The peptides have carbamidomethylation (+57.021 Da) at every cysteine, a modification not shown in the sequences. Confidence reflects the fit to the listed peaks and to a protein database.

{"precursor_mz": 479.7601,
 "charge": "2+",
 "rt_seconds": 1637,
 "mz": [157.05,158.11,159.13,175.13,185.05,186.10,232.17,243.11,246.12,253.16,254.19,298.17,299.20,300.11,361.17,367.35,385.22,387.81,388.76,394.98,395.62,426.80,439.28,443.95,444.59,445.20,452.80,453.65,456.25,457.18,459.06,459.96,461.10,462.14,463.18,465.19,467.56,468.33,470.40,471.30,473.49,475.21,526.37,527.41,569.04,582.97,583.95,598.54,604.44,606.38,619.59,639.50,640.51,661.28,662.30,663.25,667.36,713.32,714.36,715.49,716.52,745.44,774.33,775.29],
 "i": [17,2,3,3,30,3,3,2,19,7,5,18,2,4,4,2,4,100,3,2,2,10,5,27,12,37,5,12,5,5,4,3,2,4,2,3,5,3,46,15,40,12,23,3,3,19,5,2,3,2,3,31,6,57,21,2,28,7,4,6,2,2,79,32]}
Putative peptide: AILWNDAR - 99%
Formula: C43H67N13O12; Calculated mass: 957.5032 Da; Explained intensity: 54%; Bond coverage: 6 of 7; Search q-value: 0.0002; Measured neutral mass: 957.506 Da
Peak annotations: 387.81 [y6++]; 774.33 [y6]; 661.28 [y5]; 470.40 [parent-H2O++]; 775.29 [y6 isotope]; 185.05 [b2]; 662.30 [y5 isotope]; 246.12 [y2]; 298.17 [b3]; 157.05 [y1-H2O or a2]; 475.21 [y4]; 713.32 [b6]; 456.25 [a4]; 361.17 [y3]; 159.13 [W immonium]; 175.13 [y1]

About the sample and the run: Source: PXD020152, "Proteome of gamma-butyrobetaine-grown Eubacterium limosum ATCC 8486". Origin (species): Eubacterium limosum. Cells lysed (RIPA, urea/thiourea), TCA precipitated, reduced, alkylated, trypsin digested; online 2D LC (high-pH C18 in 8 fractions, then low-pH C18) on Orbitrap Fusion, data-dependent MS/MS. Experimental condition: strain: ATCC 8486; genome: CP019962.1; material: cells; treatment: gamma-butyrobetaine as growth substrate; dose: 50 mM; medium: defined anaerobic low salt medium. Enzyme used for proteolysis: trypsin. Recorded on Orbitrap Fusion. MS2 resolution: low (0.5 m/z tolerance).